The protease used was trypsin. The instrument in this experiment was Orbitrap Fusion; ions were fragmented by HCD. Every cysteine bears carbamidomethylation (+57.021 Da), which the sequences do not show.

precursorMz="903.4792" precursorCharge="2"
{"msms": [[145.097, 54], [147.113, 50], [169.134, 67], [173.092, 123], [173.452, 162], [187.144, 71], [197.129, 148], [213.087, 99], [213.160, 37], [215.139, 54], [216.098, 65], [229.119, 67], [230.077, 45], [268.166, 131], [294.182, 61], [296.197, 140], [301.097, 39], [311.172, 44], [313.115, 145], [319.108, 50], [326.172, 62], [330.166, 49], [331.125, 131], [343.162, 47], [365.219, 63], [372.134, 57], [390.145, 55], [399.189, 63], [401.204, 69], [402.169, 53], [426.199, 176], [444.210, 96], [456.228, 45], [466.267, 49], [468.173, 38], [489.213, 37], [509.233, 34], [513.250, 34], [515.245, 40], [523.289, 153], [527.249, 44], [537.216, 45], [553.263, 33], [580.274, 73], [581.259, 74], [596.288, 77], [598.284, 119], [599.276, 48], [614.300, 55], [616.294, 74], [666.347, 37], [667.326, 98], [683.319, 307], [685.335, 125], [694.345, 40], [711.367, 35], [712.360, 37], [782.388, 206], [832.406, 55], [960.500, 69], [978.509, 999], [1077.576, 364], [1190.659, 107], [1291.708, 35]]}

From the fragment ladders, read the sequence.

The precursor at m/z 903.4792 with charge 2+ has a neutral mass of 1804.944 Da.

y ions, from the C-terminus, starting at water plus a proton (19.018):
y1 147.113: +128.095 = K
y2 294.182: +147.069 = F
y3 365.219: +71.037 = A
y4 466.267: +101.048 = T
y5 523.289: +57.022 = G
y6 683.319: +160.030 = C(+57.02)
y7 782.388: +99.069 = V
y9 978.509: +196.121 = maybe P + V; order not shown
y10 1077.576: +99.067 = V
y11 1190.659: +113.083 = L/I
y12 1291.708: +101.049 = T
What remains between the final y ion and the whole peptide (MH+)? 514.24 = an unresolved gap

b series, N-terminal end first, starting from the mass of a proton (1.007):
b2 173.092: +172.085 = maybe A + T; order not shown
b4 401.204: +228.112 = maybe D + L/I, or E + V, or M + P; order not shown
b5 515.245: +114.041 = N
b6 616.294: +101.049 = T

The steps fix [gap 172.085][gap 228.112]NTLV[gap 196.121]VCGTAFK, where a mass stands for residues that they leave open. Leu and Ile weigh the same, so both are written L.

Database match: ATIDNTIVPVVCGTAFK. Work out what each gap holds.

Gap 172.085 -> AT (172.085)
Gap 228.112 -> ID (228.111)
Gap 196.121 -> PV (196.121)
Peptide mass: 1804.939 Da (calculated).

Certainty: 0.99
Assigned peaks:
mz,ion
145.097,a2
147.113,y1
169.134,int(VP-28)
173.092,b2
187.144,int(TI-28)
197.129,int(VP)
213.160,int(IV)
215.139,int(TI)
216.098,int(NT)
229.119,int(ID)
230.077,int(DN)
268.166,b3-18
294.182,y2
296.197,int(VPV)
301.097,int(CGT-18)
313.115,int(DNT-18)
319.108,int(CGT)
330.166,int(TID)
331.125,int(DNT)
343.162,int(IDN)
365.219,y3
390.145,int(CGTA)
401.204,b4
444.210,int(TIDN)
456.228,int(PVVC)
466.267,y4
513.250,int(PVVCG)
515.245,b5
523.289,y5
598.284,b6-18
614.300,int(PVVCGT)
616.294,b6
683.319,y6
711.367,b7-18
782.388,y7
960.500,y9-18
978.509,y9
1077.576,y10
1190.659,y11
1291.708,y12